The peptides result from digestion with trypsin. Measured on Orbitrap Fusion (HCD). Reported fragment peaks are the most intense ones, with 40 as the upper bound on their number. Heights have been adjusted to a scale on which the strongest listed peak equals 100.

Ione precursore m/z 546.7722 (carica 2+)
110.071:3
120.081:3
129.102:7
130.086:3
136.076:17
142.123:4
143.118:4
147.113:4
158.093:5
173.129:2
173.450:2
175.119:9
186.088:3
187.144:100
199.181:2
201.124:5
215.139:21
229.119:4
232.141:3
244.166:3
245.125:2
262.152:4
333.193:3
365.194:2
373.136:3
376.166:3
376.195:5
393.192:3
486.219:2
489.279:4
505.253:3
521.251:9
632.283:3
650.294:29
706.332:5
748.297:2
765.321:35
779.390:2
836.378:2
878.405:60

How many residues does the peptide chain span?
It contains 9 residues.

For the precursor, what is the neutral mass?
1091.530 Da; that is (m/z − 1.00728) times 2.

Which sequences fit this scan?
#1 TIIDEQMSR, 99%

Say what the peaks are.
158.09 [y1-NH3] | 175.12 [y1] | 187.14 [a2] | 201.12 [int. ID-CO] | 215.14 [b2] | 229.12 [int. ID] | 245.13 [y2-NH3] | 262.15 [y2] | 373.14 [int. DEQ] | 376.17 [y3-NH3] | 393.19 [y3] | 486.22 [int. IDEQ] | 521.25 [y4] | 632.28 [y5-H2O] | 650.29 [y5] | 748.30 [y6-NH3] | 765.32 [y6] | 878.41 [y7]

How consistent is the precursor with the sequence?
We calculate m/z 546.7713, so the error is +1.6 ppm.